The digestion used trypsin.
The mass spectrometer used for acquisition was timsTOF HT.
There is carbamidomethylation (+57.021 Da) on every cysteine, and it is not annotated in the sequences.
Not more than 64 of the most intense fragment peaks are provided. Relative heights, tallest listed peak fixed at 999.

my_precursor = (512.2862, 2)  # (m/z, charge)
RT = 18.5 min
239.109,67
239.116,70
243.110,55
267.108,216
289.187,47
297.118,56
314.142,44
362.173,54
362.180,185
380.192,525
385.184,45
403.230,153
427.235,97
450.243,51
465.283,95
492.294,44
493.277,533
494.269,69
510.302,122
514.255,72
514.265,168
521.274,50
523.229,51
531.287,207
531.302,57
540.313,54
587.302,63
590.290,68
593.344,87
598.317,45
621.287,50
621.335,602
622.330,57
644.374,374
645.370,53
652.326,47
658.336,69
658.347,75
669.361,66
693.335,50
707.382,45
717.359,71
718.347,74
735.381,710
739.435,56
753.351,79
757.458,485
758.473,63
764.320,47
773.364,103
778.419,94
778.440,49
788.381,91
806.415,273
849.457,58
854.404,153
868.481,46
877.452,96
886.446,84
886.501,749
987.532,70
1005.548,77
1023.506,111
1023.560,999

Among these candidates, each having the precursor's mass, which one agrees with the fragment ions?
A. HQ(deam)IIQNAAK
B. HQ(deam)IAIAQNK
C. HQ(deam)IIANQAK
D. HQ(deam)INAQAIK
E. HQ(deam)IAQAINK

HQ(deam)IIQNAAK, listed as A. Counting the matched b and y ions gives 13 for A, 6 for B, 9 for C, 7 for D and 6 for E.

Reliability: very high, 99%
Identified fragments: 1023.56 is p, 886.50 is y8, 735.38 is b6, 621.34 is b5, 493.28 is b4, 380.19 is b3, 757.46 is y7, 644.37 is y6, 806.42 is b7, 267.11 is b2, 531.29 is y5, 362.18 is b3-H2O, 514.27 is y5-NH3, 403.23 is y4, 877.45 is b8, 465.28 is a4, 778.42 is a7, 593.34 is a5, 718.35 is b6-NH3, 239.12 is a2, 849.46 is a8, 243.11 is int(QN), 289.19 is y3, 707.38 is a6, 385.18 is int(QNAA)